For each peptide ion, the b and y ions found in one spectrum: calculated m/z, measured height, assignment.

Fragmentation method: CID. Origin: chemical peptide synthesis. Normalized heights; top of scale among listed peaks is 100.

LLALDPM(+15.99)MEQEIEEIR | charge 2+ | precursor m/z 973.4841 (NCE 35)
288.203/3% y2,298.213/5% b3,411.297/4% b4,417.246/5% y3
526.324/22% b5,546.288/14% y4,659.372/9% y5,662.300/1% y10 2+
710.826/68% y11 2+,768.339/12% y12 2+,770.412/4% b7,788.415/9% y6
824.881/14% y13 2+,860.400/27% y14 2+,901.452/5% b8,916.473/13% y7
1030.495/5% b9,1045.516/12% y8,1158.553/4% b10,1176.557/9% y9
1287.596/6% b11,1323.592/3% y10,1400.680/6% b12,1420.645/100% y11
1529.723/4% b13,1535.672/29% y12,1648.756/3% y13,1658.765/4% b14
1719.793/2% y14,1771.849/4% b15

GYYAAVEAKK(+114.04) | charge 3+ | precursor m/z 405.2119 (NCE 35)
221.092/20% b2,230.648/1% y3 2+,261.156/2% y1,295.169/1% y4 2+
344.703/9% y5 2+,380.222/14% y6 2+,384.155/10% b3,389.251/1% y2
415.740/12% y7 2+,455.193/4% b4,460.288/5% y3,497.272/100% y8 2+
526.230/2% b5,578.803/1% y9 2+,589.330/11% y4,625.298/1% b6
688.399/4% y5,759.436/5% y6

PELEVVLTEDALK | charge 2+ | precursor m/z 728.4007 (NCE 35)
227.103/17% b2,260.197/3% y2,331.234/5% y3,338.679/4% y6 2+
340.187/22% b3,395.221/1% y7 2+,446.261/8% y4,469.229/34% b4
494.290/1% y9 2+,558.811/1% y10 2+,568.298/43% b5,575.304/19% y5
615.353/8% y11 2+,667.366/44% b6,676.351/58% y6,679.874/1% y12 2+
780.450/22% b7,789.435/82% y7,881.498/10% b8,888.504/100% y8
987.572/55% y9,1010.540/3% b9,1116.615/40% y10,1125.567/5% b10
1196.604/5% b11,1229.699/56% y11,1309.689/6% b12,1358.741/6% y12

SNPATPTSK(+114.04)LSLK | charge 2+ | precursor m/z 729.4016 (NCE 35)
299.135/1% b3,347.229/2% y3,370.172/3% b4,460.313/1% y4
471.220/9% b5,544.819/3% y9 2+,628.864/100% y11 2+,656.349/1% b12 2+
685.886/2% y12 2+,702.451/2% y5,987.583/48% y8,1088.631/13% y9
1111.574/2% b10,1159.668/2% y10,1256.721/3% y11,1311.690/1% b12

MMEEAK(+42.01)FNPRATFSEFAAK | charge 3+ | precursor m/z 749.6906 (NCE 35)
263.088/7% b2,392.131/7% b3,436.255/2% y4,450.727/2% y8 2+
455.196/2% b7 2+,521.173/5% b4,560.744/2% b9 2+,564.296/3% y10 2+
565.298/2% y5,592.211/3% b5,612.822/31% y11 2+,638.794/4% b10 2+
652.330/2% y6,669.844/32% y12 2+,674.313/4% b11 2+,724.837/4% b12 2+
743.378/24% y13 2+,762.316/4% b6,798.371/2% b13 2+,799.398/3% y7
828.431/37% y14 2+,863.949/45% y15 2+,900.446/2% y8,906.408/2% b15 2+
909.384/7% b7,928.471/57% y16 2+,971.483/4% y9,979.942/3% b16 2+
992.992/100% y17 2+,1015.461/4% b17 2+,1023.427/6% b8,1050.979/1% b18 2+
1058.512/30% y18 2+

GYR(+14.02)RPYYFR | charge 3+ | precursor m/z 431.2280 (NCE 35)
175.119/16% y1,221.092/5% b2,243.129/11% y3 2+,274.159/53% b4 2+
322.187/28% y2,324.661/4% y4 2+,373.187/29% y5 2+,391.209/8% b3
404.217/9% b6 2+,451.238/47% y6 2+,485.251/100% y3,536.296/5% y7 2+
547.310/7% b4,559.283/52% b8 2+,617.828/5% y8 2+,648.314/23% y4
745.367/68% y5

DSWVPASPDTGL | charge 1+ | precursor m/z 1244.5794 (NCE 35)
488.214/1% b4,502.251/14% y5,589.283/9% y6,743.336/9% b7
757.373/100% y8,856.441/13% y9,1042.520/3% y10,1056.463/8% b10
1113.485/5% b11,1129.552/2% y11

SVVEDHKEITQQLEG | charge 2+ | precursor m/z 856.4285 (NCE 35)
286.176/2% b3,318.166/1% y3,415.219/2% b4,446.225/8% y4
530.246/5% b5,569.791/2% b10 2+,574.283/5% y5,591.809/3% y10 2+
633.820/5% b11 2+,649.323/5% y11 2+,667.305/16% b6,675.331/13% y6
697.849/27% b12 2+,713.844/9% y12 2+,754.391/65% b13 2+,763.378/25% y13 2+
788.415/6% y7,795.400/14% b7,812.912/2% y14 2+,818.912/100% b14 2+
917.457/2% y8,924.442/11% b8,1037.526/56% b9,1045.552/12% y9
1138.574/16% b10,1182.611/18% y10,1266.632/27% b11,1297.638/8% y11
1394.691/5% b12,1426.681/4% y12,1525.749/1% y13